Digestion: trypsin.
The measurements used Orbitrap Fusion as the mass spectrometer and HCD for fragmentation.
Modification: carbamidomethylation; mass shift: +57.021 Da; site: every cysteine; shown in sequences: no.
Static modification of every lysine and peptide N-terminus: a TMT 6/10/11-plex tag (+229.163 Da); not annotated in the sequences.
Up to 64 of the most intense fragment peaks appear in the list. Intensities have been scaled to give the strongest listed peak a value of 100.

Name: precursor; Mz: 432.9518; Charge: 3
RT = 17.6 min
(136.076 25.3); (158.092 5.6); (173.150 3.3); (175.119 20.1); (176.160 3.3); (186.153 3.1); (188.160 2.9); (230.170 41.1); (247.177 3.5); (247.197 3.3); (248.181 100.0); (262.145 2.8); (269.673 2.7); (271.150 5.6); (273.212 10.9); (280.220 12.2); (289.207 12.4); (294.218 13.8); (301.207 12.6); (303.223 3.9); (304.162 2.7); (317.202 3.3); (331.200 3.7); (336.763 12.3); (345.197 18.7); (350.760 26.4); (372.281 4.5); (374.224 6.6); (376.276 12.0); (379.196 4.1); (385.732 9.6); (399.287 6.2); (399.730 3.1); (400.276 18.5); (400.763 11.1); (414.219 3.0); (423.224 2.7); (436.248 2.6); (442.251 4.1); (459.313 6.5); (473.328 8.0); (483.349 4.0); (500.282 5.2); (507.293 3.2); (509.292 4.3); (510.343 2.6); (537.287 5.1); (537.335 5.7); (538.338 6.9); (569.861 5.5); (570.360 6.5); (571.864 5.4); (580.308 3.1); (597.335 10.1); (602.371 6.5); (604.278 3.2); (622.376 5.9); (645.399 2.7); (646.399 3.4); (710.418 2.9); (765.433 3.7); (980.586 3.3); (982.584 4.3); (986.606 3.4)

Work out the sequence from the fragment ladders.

Neutral precursor mass: 1295.834 Da, from m/z 432.9518 at charge 3+.

y series | from C-terminus | start H2O + H+ (19.018):
y1 175.119: +156.101 = R
y2 304.162: +129.043 = E
y4 500.282: +196.120 = perhaps P + V (order unknown)
y5 597.335: +97.053 = P
y6 710.418: +113.083 = L/I
Remainder from the last y ion to MH+: 586.42 = K(+229.16) with the terminal +229.16

These steps get as far as KLP[gap 196.120]ER, leaving the gaps open. Each L may be isoleucine.

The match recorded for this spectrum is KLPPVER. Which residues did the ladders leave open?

196.120: PV, 196.121 by calculation
The peptide's calculated mass is 1295.833 Da.

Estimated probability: 95%
Annotation: 158.092 [y1-NH3], 175.119 [y1], 230.170 [intact tag], 294.218 [b1(2+)], 304.162 [y2], 350.760 [b2(2+)], 399.287 [b3(2+)], 500.282 [y4], 580.308 [y5-NH3], 597.335 [y5], 710.418 [y6]